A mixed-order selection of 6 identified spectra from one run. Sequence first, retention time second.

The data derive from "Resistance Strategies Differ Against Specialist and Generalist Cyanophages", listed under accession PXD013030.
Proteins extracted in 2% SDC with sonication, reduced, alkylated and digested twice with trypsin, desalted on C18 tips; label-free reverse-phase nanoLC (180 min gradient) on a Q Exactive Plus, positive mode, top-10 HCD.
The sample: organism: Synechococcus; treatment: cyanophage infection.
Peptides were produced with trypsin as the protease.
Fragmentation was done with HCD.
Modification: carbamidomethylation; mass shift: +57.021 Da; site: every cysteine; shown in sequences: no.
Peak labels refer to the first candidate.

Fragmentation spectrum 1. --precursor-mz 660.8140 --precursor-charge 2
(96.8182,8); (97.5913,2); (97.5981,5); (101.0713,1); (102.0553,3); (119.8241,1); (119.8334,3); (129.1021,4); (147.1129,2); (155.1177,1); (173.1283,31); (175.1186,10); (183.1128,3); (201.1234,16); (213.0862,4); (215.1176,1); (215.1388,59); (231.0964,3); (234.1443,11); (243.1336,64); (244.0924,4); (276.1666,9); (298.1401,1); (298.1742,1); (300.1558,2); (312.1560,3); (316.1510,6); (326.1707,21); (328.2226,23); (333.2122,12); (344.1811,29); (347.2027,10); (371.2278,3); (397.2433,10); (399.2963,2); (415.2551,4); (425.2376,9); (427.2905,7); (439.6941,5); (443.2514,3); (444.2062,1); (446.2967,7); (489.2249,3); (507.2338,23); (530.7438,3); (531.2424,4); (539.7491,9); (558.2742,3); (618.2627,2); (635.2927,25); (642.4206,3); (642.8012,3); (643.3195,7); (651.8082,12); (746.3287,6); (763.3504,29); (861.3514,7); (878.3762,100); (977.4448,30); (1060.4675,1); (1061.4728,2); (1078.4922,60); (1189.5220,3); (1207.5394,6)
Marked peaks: 878.3762 -> y7 | 243.1336 -> b2 | 1078.4922 -> y9 | 215.1388 -> a2 | 173.1283 -> int. TV-CO | 977.4448 -> y8 | 763.3504 -> y6 | 344.1811 -> b3 | 635.2927 -> y5 | 507.2338 -> y4 | 326.1707 -> b3-H2O | 201.1234 -> int. TV | 651.8082 -> precursor-H2O^2+ | 175.1186 -> y1 | 347.2027 -> y3 | 425.2376 -> b4-H2O | 539.7491 -> y9^2+ | 276.1666 -> y2 | 861.3514 -> y7-NH3 | 1207.5394 -> y10 | 746.3287 -> y6-NH3 | 316.1510 -> int. TVD | 439.6941 -> y7^2+ | 531.2424 -> y9-NH3^2+ | 244.0924 -> int. DQ | 415.2551 -> a4 | 213.0862 -> int. ET-H2O | 530.7438 -> y9-H2O^2+ | 558.2742 -> b5 | 1189.5220 -> y10-H2O | 443.2514 -> b4 | 231.0964 -> int. ET | 489.2249 -> y8^2+ | 102.0553 -> imm. E | 183.1128 -> int. TV-H2O | 1061.4728 -> y9-NH3 | 618.2627 -> y5-NH3 | 298.1401 -> int. TVD-H2O | 444.2062 -> int. TVDQ | 101.0713 -> imm. Q
Interpretation: LETVDQQCATR
How sure: 99%
Runners-up: nothing close
RT: 55.5 min

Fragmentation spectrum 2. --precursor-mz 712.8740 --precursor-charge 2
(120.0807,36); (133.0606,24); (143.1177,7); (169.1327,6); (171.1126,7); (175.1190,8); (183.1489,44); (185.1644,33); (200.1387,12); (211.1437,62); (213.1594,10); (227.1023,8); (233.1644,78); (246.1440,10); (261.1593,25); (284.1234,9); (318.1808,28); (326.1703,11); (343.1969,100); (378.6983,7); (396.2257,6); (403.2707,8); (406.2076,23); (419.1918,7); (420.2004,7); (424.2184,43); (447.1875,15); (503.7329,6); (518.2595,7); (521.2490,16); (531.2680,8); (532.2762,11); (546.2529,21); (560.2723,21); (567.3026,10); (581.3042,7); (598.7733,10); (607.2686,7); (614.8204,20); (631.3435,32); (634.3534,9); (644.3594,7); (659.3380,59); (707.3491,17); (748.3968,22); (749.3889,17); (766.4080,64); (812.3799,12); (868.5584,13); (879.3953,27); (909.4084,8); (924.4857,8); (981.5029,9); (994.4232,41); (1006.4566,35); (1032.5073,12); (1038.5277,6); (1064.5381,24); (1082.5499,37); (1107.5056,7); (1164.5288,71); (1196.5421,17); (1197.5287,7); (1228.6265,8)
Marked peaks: 343.1969 -> y3 | 766.4080 -> y8 | 211.1437 -> b2 | 659.3380 -> b6 | 183.1489 -> a2 | 424.2184 -> int. PPAGT | 1082.5499 -> b11 | 631.3435 -> a6 | 133.0606 -> y1 | 1064.5381 -> b11-H2O | 748.3968 -> y8-H2O | 560.2723 -> b5 | 546.2529 -> int. PEGYV | 749.3889 -> y8-NH3 | 447.1875 -> int. PEGY | 532.2762 -> a5 | 326.1703 -> y3-NH3 | 246.1440 -> y2 | 981.5029 -> b10 | 284.1234 -> int. PEG | 924.4857 -> b9
Interpretation: LPEGYVPPAGTPLN
How sure: 99%
Runners-up: nothing close
Further peaks fit a co-eluting peptide: FIGLDGDSVTMNR (2+), giving 175.1190 -> y1 | 261.1593 -> b2 | 318.1808 -> b3 | 420.2004 -> y3 | 521.2490 -> y4 | 707.3491 -> y6 | 879.3953 -> y8 | 994.4232 -> y9 | 1107.5056 -> y10 | 1164.5288 -> y11
RT: 140.2 min

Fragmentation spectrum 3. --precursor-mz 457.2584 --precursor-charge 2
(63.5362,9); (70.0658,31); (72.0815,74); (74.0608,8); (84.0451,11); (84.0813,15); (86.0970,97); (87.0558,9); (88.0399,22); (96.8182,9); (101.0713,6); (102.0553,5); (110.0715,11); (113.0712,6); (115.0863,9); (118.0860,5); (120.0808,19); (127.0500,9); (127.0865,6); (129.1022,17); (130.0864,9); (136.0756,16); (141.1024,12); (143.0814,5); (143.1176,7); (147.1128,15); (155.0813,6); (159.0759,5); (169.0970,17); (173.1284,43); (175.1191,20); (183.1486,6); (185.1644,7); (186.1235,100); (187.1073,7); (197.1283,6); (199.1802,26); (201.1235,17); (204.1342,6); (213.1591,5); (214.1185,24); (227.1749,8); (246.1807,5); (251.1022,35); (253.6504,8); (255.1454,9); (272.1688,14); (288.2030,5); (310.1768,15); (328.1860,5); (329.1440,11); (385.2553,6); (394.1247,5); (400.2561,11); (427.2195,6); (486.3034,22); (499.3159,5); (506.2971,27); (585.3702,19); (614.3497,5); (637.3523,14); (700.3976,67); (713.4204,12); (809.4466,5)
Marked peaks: 186.1235 -> a2 | 86.0970 -> imm. L/I | 72.0815 -> imm. V | 700.3976 -> y6 | 173.1284 -> int. VT-CO | 70.0658 -> imm. P | 214.1185 -> b2 | 88.0399 -> imm. D | 486.3034 -> y4 | 175.1191 -> y1 | 585.3702 -> y5 | 201.1235 -> int. VT | 272.1688 -> y2 | 329.1440 -> b3 | 255.1454 -> y2-NH3 | 87.0558 -> a1 | 74.0608 -> imm. T | 385.2553 -> y3
Interpretation: NVDVTIPR
How sure: 99%
Runners-up: nothing close
RT: 94.5 min

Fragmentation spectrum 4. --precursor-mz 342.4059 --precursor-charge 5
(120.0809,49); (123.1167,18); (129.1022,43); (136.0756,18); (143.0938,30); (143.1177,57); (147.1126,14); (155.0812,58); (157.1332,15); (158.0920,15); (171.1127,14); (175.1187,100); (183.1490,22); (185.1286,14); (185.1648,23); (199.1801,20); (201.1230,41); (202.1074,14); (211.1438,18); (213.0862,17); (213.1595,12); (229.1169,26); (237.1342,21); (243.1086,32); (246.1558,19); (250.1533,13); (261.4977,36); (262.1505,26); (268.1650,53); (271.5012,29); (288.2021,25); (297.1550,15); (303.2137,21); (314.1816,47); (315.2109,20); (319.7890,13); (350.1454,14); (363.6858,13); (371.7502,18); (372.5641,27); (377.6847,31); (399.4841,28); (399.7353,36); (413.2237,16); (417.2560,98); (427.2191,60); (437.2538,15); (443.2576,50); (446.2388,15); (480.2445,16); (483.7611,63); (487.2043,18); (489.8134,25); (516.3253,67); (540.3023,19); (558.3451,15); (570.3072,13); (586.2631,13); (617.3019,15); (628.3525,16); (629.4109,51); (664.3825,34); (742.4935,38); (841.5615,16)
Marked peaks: 175.1187 -> y1 | 417.2560 -> y3 | 516.3253 -> y4 | 483.7611 -> b9^2+ | 155.0812 -> int. PG | 143.1177 -> int. GL-CO | 268.1650 -> b3 | 629.4109 -> y5 | 443.2576 -> y11^3+ | 742.4935 -> y6 | 664.3825 -> y11^2+ | 372.5641 -> y9^3+ | 489.8134 -> y8^2+ | 185.1648 -> int. VL-CO | 183.1490 -> a2 | 303.2137 -> y2 | 237.1342 -> int. HV | 315.2109 -> y5^2+ | 540.3023 -> b10^2+ | 487.2043 -> int. PDHH | 371.7502 -> y6^2+ | 211.1438 -> b2 | 213.0862 -> int. PD | 841.5615 -> y7 | 480.2445 -> int. PGLPD | 158.0920 -> y1-NH3 | 558.3451 -> y9^2+ | 617.3019 -> int. PGLPDH | 350.1454 -> int. PDH | 171.1127 -> int. GL | 319.7890 -> y14^5+ | 250.1533 -> b3-H2O | 213.1595 -> int. VL
Interpretation: LPGLPDHHVLLVNKR
How sure: 99%
Runners-up: nothing close
RT: 110.6 min

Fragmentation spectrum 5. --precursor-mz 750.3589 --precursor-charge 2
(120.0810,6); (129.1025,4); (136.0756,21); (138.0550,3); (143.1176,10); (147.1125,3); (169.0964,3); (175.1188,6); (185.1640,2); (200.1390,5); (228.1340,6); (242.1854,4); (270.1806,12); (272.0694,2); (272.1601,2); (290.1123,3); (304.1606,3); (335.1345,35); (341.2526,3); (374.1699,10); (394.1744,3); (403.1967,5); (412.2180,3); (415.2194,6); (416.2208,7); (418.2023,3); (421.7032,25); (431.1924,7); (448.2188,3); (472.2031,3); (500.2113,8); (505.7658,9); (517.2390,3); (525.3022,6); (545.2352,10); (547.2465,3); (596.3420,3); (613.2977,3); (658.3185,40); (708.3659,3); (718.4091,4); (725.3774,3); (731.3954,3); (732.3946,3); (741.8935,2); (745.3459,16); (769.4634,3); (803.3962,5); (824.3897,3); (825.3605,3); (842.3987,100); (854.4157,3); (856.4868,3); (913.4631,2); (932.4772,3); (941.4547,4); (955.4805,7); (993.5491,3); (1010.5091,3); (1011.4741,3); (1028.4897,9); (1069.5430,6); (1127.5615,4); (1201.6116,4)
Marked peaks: 842.3987 -> y7 | 658.3185 -> b6 | 335.1345 -> int. YGN | 421.7032 -> y7^2+ | 136.0756 -> imm. Y | 745.3459 -> y6 | 374.1699 -> b3 | 545.2352 -> b5 | 955.4805 -> y8 | 431.1924 -> b4 | 228.1340 -> int. NL | 175.1188 -> y1 | 403.1967 -> a4 | 200.1390 -> int. NL-CO | 304.1606 -> y2 | 448.2188 -> int. YGNL | 418.2023 -> y3 | 547.2465 -> y4 | 517.2390 -> a5 | 824.3897 -> y7-H2O
Interpretation: [Gln->pyro-Glu]-QVYGNLPPTENER
How sure: 99%
Runners-up: nothing close
RT: 122.0 min

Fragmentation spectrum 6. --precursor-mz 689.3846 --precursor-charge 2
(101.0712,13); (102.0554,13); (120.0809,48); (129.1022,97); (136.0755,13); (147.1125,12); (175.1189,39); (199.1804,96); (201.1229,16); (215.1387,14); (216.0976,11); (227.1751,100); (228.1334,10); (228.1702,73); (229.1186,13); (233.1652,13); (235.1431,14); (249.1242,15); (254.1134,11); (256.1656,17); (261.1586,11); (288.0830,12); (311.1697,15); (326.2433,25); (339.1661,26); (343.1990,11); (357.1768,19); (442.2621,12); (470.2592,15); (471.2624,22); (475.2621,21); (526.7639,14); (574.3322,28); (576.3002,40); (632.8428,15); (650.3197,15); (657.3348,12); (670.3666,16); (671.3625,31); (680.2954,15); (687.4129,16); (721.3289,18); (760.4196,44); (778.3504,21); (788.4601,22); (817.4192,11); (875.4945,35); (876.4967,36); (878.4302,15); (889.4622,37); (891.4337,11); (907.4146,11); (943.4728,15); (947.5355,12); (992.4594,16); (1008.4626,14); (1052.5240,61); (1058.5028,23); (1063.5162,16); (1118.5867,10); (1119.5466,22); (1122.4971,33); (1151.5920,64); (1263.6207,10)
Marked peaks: 227.1751 -> b2 | 129.1022 -> y1-H2O | 199.1804 -> a2 | 1151.5920 -> y10 | 1052.5240 -> y9 | 760.4196 -> y7 | 576.3002 -> y10^2+ | 889.4622 -> y8 | 326.2433 -> b3 | 632.8428 -> y11^2+ | 526.7639 -> y9^2+ | 136.0755 -> imm. Y | 102.0554 -> imm. E | 147.1125 -> y1 | 343.1990 -> y6-H2O^2+
Interpretation: IIVYEGAEDKLK
How sure: 99%
Runners-up: nothing close
RT: 100.4 min